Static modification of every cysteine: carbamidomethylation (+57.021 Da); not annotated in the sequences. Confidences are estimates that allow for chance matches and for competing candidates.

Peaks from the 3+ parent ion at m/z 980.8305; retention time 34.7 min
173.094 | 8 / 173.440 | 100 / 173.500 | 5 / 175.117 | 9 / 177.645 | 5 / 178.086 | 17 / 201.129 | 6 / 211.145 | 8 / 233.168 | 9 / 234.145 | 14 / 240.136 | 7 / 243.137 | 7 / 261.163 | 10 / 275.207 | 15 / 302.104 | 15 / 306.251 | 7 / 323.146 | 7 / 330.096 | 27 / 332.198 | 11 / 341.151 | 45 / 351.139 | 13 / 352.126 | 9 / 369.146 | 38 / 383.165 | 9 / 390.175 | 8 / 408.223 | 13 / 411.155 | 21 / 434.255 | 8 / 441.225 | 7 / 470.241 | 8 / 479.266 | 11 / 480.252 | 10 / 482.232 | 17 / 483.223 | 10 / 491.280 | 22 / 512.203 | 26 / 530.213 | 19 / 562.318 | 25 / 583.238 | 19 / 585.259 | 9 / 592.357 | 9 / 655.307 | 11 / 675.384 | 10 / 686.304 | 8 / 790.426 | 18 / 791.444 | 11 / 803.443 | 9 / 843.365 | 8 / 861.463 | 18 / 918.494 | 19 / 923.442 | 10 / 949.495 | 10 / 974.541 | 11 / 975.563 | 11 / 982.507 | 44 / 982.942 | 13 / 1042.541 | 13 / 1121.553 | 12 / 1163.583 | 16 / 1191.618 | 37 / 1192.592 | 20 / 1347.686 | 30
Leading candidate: [Acetyl]-YYIEKPIVQGGM[Oxidation]GVGVSWDQLAGTVSK - 0.35
Measured neutral mass: 2939.470 Da
Fragment ions:
mz,ion
178.086,a1
234.145,y2
341.151,a2
351.139,b2-18
369.146,b2
434.255,y4
482.232,b3
491.280,y5
562.318,y6
918.494,y9
949.495,b7
1191.618,y11
1347.686,y13

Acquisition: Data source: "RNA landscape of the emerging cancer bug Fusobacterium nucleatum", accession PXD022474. Sample: Fusobacterium nucleatum subsp. nucleatum ATCC 23726. Conditions of this sample: strain: ATCC 23726. The proteins underwent trypsin digestion. Acquisition details: instrument Orbitrap Fusion, fragmentation HCD.